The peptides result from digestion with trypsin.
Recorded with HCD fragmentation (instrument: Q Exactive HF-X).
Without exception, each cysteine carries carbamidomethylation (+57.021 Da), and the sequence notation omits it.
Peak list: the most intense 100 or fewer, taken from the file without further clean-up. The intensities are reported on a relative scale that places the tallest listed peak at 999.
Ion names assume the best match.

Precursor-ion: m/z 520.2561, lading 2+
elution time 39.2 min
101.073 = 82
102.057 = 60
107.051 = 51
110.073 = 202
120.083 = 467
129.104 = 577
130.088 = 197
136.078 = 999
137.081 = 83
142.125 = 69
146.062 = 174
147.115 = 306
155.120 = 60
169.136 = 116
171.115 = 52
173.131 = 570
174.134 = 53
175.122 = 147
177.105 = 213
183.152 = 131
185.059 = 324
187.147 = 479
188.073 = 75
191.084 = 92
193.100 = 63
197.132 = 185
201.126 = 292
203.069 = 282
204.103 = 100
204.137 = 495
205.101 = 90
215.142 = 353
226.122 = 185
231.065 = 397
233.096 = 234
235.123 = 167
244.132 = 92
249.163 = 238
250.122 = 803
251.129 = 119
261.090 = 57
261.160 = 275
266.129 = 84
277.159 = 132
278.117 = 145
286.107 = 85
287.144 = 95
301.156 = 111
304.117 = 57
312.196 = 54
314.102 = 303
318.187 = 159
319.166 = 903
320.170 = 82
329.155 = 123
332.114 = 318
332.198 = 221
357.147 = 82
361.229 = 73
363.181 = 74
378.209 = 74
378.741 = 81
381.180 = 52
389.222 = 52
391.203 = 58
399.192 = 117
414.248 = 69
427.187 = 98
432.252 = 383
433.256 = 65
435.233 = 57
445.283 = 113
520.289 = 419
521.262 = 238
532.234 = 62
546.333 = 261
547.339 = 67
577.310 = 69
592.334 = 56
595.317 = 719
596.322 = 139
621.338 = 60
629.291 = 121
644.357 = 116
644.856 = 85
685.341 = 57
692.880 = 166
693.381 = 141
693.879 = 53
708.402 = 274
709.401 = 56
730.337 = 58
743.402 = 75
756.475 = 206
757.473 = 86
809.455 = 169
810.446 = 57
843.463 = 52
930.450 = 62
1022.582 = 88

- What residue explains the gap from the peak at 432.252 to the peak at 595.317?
  They sit 163.065 apart, and that matches tyrosine (Y) (residue mass 163.063).

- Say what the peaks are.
  m/z 147.12: y(1) +K
m/z 204.14: y(2) +G
m/z 319.17: y(3) +N[+0.9840]
m/z 432.25: y(4) +I
m/z 595.32: y(5) +Y
m/z 708.40: y(6) +L
m/z 809.46: y(7) +T
m/z 231.07: b(2) +DD
m/z 332.11: b(3) +T
m/z 129.10: y(1)-H2O
m/z 130.09: y(1)-NH3
m/z 301.16: y(3)-H2O
m/z 314.10: b(3)-H2O
m/z 427.19: b(4)-H2O
m/z 203.07: a(2)
m/z 304.12: a(3)
m/z 378.21: internal TLY
m/z 136.08: imm Y
m/z 137.08: imm Y isotope
m/z 320.17: y(3) isotope
m/z 433.26: y(4) isotope
m/z 596.32: y(5) isotope
m/z 709.40: y(6) isotope

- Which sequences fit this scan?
  DDTLYIN[+0.9840]GK
Estimated confidence: high

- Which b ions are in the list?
  b2 and b3.

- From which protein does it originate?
  Signal peptidase I (lepB, A0A1D2KW30, Brochothrix thermosphacta), residues 92 to 100.

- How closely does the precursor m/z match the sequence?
  Calculated m/z: 520.2508; error: +10.3 ppm.